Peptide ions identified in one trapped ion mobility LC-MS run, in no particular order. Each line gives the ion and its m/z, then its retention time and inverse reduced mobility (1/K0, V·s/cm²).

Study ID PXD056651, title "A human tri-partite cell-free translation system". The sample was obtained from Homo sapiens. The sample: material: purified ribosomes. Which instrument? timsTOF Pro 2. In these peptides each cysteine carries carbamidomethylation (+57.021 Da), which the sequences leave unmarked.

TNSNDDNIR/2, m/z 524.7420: 9.4 min, 1/K0 0.814
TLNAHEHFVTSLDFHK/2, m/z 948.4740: 48.7 min, 1/K0 1.135
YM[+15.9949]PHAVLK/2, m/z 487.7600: 19.7 min, 1/K0 0.828
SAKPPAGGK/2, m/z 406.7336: 5.7 min, 1/K0 0.793
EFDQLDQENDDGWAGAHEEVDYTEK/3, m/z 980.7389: 64.4 min, 1/K0 1.003
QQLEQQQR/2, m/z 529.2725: 9.5 min, 1/K0 0.825
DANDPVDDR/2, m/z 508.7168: 15.7 min, 1/K0 0.813
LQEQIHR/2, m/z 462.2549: 12.0 min, 1/K0 0.780
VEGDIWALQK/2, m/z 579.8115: 63.2 min, 1/K0 0.891
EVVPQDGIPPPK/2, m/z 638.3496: 46.0 min, 1/K0 0.917
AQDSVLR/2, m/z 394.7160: 16.7 min, 1/K0 0.746
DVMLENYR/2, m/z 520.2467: 46.9 min, 1/K0 0.862
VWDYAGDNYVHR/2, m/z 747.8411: 45.7 min, 1/K0 1.031
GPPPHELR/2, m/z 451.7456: 11.2 min, 1/K0 0.796
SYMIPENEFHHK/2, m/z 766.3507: 39.4 min, 1/K0 1.015
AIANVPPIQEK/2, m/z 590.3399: 48.4 min, 1/K0 0.892